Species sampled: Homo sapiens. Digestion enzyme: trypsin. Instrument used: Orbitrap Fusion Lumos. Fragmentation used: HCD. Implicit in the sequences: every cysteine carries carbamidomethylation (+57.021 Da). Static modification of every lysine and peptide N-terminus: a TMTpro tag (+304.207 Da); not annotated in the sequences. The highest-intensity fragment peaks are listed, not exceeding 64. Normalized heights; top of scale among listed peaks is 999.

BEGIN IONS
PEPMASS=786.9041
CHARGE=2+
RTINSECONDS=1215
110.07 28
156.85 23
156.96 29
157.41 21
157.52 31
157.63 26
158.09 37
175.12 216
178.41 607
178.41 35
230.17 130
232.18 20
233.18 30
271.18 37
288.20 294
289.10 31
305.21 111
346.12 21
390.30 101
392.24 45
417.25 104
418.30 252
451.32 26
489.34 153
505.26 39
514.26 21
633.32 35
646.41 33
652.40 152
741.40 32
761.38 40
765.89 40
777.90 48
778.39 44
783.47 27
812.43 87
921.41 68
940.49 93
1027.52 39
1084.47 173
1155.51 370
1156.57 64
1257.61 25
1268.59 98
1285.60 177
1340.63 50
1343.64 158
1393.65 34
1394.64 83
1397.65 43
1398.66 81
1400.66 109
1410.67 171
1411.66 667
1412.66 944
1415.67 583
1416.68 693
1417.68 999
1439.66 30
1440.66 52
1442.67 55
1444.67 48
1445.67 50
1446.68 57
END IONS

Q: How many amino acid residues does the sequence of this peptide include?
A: It has 10 residues.

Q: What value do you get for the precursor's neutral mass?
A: Result 1571.794 Da; calc: (m/z − 1.00728) × 2.

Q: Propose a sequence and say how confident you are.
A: LAYCQSEELR
Assignment confidence: confident
Competing matches: none

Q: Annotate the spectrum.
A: 175.12 -> y1; 288.20 -> y2; 417.25 -> y3; 633.32 -> y5; 761.38 -> y6; 921.41 -> y7; 1084.47 -> y8; 1155.51 -> y9; 418.30 -> b1; 489.34 -> b2; 652.40 -> b3; 812.43 -> b4; 940.49 -> b5; 1027.52 -> b6; 1156.57 -> b7; 1285.60 -> b8; 158.09 -> y1-NH3; 271.18 -> y2-NH3; 390.30 -> a1; 1257.61 -> a8; 777.90 -> precursor-H2O++; 778.39 -> precursor-NH3++; 346.12 -> int(SEE); 305.21 -> tag ion